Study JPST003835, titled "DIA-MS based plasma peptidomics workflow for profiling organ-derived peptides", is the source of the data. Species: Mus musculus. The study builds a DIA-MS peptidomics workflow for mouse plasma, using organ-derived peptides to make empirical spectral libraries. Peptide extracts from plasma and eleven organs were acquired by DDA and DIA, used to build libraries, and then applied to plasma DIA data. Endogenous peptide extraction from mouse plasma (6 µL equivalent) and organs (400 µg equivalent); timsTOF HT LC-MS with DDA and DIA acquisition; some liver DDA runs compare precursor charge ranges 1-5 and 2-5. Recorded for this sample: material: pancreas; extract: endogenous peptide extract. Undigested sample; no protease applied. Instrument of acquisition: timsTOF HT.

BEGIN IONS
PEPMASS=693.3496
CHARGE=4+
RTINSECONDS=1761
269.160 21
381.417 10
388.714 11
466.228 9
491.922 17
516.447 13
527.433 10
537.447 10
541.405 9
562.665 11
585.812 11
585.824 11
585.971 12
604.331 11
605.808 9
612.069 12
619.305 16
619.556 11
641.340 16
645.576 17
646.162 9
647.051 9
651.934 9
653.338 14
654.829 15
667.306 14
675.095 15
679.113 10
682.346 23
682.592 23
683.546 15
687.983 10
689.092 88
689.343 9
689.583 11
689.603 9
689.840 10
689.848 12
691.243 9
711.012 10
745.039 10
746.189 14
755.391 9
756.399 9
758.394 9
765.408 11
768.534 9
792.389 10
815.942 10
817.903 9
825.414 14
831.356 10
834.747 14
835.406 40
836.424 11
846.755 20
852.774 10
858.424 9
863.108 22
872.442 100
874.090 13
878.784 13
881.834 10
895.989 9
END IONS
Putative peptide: TNEEEWRRAIWEKNMRMIQLH
Posterior probability: 0.60
Labelled peaks: 269.16 (y2), 585.81 (y9++), 641.34 (y5), 689.09 (parent-NH3++++), 689.34 (parent-NH3++++ M+1)